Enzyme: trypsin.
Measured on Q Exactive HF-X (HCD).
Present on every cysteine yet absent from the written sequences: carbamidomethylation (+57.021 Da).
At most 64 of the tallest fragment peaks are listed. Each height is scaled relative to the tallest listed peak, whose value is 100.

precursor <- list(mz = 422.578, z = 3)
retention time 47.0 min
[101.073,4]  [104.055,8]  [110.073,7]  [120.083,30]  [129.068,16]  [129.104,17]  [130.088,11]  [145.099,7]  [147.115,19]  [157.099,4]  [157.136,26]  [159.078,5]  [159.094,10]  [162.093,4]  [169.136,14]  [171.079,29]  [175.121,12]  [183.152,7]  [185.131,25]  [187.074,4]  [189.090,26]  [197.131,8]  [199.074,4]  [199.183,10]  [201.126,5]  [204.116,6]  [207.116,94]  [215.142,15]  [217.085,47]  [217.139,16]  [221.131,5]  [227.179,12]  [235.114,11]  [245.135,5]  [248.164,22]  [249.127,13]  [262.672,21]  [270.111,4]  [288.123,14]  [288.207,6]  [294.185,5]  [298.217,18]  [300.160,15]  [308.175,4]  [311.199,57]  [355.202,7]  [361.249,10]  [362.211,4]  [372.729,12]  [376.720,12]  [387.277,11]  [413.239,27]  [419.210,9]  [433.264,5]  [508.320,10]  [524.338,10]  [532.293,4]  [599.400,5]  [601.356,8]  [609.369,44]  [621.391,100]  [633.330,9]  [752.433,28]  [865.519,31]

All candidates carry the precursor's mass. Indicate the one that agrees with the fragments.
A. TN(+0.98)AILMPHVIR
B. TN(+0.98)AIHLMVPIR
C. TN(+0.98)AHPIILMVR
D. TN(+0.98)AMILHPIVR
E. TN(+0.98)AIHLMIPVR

TN(+0.98)AILMPHVIR, option A. Series b and y, matched ions: 13 for A, 6 for B, 3 for C, 6 for D and 5 for E.

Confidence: confident, 98%
Annotation:
imm M	104.055
imm H	110.073
y1	175.121
a2	189.090
b2-H2O	199.074
b2	217.085
y4^2	262.672
b3-H2O	270.111
b3	288.123
y2	288.207
int(AIL)	298.217
int(N(+0.98)AI)	300.160
y5^2	311.199
y6^2	376.720
y3	387.277
y7^2	433.264
y4	524.338
y5	621.391
y6	752.433
y7	865.519